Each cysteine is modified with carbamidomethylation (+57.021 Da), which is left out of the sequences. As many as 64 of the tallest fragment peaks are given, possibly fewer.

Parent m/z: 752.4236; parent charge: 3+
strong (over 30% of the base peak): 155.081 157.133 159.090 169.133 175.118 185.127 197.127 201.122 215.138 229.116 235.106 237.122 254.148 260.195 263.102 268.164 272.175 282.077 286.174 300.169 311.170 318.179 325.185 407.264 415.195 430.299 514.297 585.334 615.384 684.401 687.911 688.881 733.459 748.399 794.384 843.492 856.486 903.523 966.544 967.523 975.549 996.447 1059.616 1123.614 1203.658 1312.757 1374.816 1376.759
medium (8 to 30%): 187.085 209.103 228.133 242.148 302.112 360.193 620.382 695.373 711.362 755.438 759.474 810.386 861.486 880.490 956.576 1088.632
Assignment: ALTYFVALPGVGVSM(ox)LNVFLK - 0.99
Elemental formula: C108H171N23O27S | Mass error: +2.4 ppm | Explained intensity: 36% | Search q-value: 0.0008 | From protein: Cytochrome c oxidase subunit 6A1, mitochondrial (Cox6a1, P43024) | Organism: Mus musculus | Residues the ladder does not order: A1-L2, Y4-V6, A7-L8, P9-V11, G12-V13, L16-V18, L20-K21
Peak assignments:
* 157.133 = a2
* 185.127 = b2
* 254.148 = PGV internal
* 260.195 = y2
* 268.164 = b3-H2O
* 286.174 = b3
* 311.170 = PGVG internal
* 318.179 = FVA internal
* 407.264 = y3
* 688.881 = y13++
* 695.373 = b6
* 733.459 = y6
* 748.399 = b7-H2O
* 861.486 = b8-H2O
* 880.490 = y7
* 903.523 = y8-CH4SO
* 967.523 = y8
* 1059.616 = y10-CH4SO
* 1123.614 = y10
* 1312.757 = y13-CH4SO
* 1376.759 = y13
Another precursor seems to contribute: AHVTLGCAADVQPVQTGLDLLDILQQVK [z=4] - b2 209.103, y5 615.384, b8 810.386, y7 843.492, y8 956.576, b10 996.447

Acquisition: Species of origin: Mus musculus. Experimental condition: genotype: wild type. Proteins were cut into peptides with trypsin. Which instrument and fragmentation? Q Exactive Plus and HCD.